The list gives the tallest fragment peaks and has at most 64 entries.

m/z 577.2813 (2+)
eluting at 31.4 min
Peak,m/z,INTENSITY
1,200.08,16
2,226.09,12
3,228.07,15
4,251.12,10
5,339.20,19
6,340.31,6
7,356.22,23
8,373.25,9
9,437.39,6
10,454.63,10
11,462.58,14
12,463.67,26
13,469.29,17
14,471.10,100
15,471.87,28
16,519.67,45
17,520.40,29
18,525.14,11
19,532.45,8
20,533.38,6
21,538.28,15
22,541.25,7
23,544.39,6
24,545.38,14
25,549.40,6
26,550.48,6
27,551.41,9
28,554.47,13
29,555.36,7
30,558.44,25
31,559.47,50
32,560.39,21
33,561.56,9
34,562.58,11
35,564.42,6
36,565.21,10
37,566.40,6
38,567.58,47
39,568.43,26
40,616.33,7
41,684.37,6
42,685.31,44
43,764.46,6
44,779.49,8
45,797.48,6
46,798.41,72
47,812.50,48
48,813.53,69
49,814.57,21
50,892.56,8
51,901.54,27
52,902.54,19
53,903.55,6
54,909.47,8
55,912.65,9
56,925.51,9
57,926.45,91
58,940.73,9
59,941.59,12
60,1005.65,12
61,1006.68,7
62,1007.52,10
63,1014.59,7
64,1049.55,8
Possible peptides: {"NLQLFM[Oxidation]EN[Deamidated]K": "confident"}
PTMs: oxidation on M6 and deamidation on N8
Chemical formula: C50H80N12O17S
Error: -0.4 ppm
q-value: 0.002
Observed mass: 1152.548 Da
Residues whose order the peaks leave open: M6-E7
Interpreted peaks: 200.08 a2, 228.07 b2, 339.20 b3-NH3, 356.22 b3, 463.67 y7(2+), 469.29 b4, 520.40 y8(2+), 538.28 y4, 616.33 b5, 685.31 y5, 798.41 y6, 892.56 b7, 909.47 y7-NH3, 926.45 y7, 1007.52 b8

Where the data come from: Source organism: Homo sapiens. Enzyme: trypsin. Expect fragment mass errors of up to 0.5 m/z.